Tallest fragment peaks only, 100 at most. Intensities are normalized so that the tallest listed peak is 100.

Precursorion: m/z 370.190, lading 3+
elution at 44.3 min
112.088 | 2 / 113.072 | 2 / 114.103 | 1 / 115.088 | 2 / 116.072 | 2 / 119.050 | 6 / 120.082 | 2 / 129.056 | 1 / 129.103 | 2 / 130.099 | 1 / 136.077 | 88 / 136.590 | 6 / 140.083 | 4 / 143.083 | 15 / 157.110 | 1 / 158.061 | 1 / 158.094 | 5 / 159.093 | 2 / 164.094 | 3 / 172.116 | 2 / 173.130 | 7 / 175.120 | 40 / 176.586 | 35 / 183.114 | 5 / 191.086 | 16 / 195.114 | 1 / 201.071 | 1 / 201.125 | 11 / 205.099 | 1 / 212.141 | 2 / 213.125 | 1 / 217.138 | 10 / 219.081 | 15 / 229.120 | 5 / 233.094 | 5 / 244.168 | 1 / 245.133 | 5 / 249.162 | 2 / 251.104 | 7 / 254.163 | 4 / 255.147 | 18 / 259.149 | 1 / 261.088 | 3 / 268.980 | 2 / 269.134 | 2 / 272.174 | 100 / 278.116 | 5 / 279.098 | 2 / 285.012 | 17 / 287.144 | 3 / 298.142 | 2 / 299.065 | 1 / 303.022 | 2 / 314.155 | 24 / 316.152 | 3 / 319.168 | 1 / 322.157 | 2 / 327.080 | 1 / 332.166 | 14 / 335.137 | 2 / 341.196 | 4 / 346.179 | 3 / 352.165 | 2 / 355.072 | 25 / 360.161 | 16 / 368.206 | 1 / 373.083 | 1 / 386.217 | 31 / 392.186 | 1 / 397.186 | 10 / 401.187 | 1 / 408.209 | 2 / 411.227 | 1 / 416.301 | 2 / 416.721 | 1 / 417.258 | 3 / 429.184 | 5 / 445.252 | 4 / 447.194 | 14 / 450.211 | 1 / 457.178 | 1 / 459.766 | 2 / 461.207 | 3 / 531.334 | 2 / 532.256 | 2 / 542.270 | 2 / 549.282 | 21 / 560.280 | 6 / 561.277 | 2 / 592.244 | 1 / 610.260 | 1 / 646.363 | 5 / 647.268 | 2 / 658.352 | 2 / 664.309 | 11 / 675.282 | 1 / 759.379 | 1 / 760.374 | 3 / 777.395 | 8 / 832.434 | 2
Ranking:
* ISMLDYNPR	secure
Formula: C48H77N13O15S; Calculated monoisotopic mass: 1107.5383 Da; Cleavages seen: 7 of 8; Source protein: Noelin-2 (OLFM2, O95897); Protein positions: 417-425; Precursor neutral mass: 1107.548 Da; Order taken from the database: I1-S2
Fragment assignments: 272.174 y2 | 136.077 immonium Y | 175.120 y1 | 386.217 y3 | 314.155 b3-H2O | 549.282 y4 | 255.147 y2-NH3 | 191.086 internal SM-CO | 360.161 internal MLD | 219.081 internal SM | 332.166 b3 | 447.194 internal SMLD | 201.125 b2 | 664.309 y5 | 217.138 internal ML-CO | 777.395 y6 | 251.104 internal DY-CO | 173.130 a2 | 560.280 b5 | 136.590 y2²⁺ | 158.094 y1-NH3 | 245.133 internal ML | 229.120 internal LD | 278.116 internal YN | 183.114 b2-H2O | 254.163 y2-H2O | 445.252 b4 | 760.374 y6-NH3 | 417.258 a4 | 279.098 internal DY | 112.088 immonium R-NH3 | 532.256 y4-NH3 | 542.270 b5-H2O | 368.206 y3-H2O | 392.186 internal LDY | 759.379 y6-H2O | 157.110 y1-H2O | 201.071 internal SM-H2O

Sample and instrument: Taxonomy: Homo sapiens. Peptides were fragmented with HCD.